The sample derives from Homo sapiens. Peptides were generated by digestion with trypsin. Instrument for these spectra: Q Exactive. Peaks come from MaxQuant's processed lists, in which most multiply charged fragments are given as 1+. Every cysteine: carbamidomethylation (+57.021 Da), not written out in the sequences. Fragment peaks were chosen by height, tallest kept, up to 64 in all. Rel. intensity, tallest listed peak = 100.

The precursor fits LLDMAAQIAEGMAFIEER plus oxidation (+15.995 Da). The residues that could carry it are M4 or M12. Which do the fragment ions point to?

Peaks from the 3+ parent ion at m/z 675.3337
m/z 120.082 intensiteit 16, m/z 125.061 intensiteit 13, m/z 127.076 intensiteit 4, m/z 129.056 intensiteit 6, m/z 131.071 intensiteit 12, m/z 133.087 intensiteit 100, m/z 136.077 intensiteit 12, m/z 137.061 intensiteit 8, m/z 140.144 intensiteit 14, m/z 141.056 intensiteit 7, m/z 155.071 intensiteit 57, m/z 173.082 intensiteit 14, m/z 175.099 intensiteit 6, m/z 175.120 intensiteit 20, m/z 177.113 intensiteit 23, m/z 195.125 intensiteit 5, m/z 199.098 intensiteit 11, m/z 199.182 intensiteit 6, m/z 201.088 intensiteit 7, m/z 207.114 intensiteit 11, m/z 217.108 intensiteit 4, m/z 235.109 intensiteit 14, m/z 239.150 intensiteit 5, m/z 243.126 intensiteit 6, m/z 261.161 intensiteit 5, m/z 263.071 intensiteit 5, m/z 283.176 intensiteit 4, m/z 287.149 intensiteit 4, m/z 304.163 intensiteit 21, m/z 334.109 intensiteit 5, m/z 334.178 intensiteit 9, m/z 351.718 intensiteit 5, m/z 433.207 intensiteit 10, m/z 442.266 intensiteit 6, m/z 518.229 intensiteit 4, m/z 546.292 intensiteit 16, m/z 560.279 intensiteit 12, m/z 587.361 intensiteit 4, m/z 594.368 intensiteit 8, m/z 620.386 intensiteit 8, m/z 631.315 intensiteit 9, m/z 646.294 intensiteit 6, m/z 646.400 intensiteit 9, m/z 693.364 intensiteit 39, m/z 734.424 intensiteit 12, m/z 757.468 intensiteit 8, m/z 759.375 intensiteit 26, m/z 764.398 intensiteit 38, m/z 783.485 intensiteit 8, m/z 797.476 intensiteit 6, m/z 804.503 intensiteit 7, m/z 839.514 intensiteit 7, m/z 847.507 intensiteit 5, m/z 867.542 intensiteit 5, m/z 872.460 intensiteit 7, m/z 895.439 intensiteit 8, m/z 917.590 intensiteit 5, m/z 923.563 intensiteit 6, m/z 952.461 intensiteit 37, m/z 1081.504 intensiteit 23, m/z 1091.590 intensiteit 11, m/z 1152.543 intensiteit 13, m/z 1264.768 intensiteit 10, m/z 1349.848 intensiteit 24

On the basis of b7 at 759.375, y8 at 952.461 and y9 at 1081.504, the site that fits is M4, not M12. The site is M4: LLDM[+15.9949]AAQIAEGMAFIEER.

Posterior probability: 99%
Peak annotations: y1 = 175.120; y2 = 304.163; y3 = 433.207; y3 2+ = 217.108; y4 = 546.292; y5 = 693.364; y6 = 764.398; y7 = 895.439; y8 = 952.461; y9 = 1081.504; y10 = 1152.543; b5 = 560.279; b6 = 631.315; b7 = 759.375; b8 = 872.460; a2 = 199.182; int. DM[+15.9949]A = 334.109; imm. F = 120.082